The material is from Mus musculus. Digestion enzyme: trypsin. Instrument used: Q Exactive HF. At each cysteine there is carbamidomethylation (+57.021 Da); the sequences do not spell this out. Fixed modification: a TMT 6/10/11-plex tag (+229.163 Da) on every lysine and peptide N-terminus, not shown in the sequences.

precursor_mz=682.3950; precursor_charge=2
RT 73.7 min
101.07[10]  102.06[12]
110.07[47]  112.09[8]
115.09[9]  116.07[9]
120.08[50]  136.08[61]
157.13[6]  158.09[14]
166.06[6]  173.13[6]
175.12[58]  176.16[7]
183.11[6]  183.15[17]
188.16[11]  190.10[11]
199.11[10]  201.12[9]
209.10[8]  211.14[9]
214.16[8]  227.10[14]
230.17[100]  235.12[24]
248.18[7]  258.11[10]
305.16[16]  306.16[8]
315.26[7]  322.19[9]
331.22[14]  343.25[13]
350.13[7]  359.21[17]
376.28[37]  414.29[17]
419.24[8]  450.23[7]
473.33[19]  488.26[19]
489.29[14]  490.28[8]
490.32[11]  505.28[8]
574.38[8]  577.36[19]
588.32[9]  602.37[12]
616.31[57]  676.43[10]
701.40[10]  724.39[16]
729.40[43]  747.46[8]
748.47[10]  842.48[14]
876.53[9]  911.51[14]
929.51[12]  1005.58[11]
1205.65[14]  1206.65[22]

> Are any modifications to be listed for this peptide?
Negative.

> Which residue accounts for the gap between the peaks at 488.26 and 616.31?
Gap: 128.05 | Match: glutamine (Q) | Residue mass: 128.06

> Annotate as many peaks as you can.
175.12 = y1 | 322.19 = y2 | 748.47 = y6 | 876.53 = y7 | 1005.58 = y8 | 359.21 = b1 | 488.26 = b2 | 616.31 = b3 | 729.40 = b4 | 842.48 = b5 | 929.51 = b6 | 158.09 = y1-NH3 | 305.16 = y2-NH3 | 505.28 = y4-NH3 | 911.51 = b6-H2O | 331.22 = a1 | 588.32 = a3 | 701.40 = a4 | 101.07 = Q immonium | 102.06 = E immonium | 112.09 = R-NH3 immonium | 120.08 = F immonium | 230.17 = tag ion

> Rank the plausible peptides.
EEQIISLFR [0.99]

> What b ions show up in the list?
b1, b2, b3, b4, b5 and b6.

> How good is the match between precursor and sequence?
Expected m/z 682.3928; deviation +3.3 ppm.

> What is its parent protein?
Endoribonuclease LACTB2 (Lactb2, Q99KR3), residues 221 to 229.

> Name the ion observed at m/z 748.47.
m/z 748.47 is y6: the last 6 residues (IISLFR), charge 1+.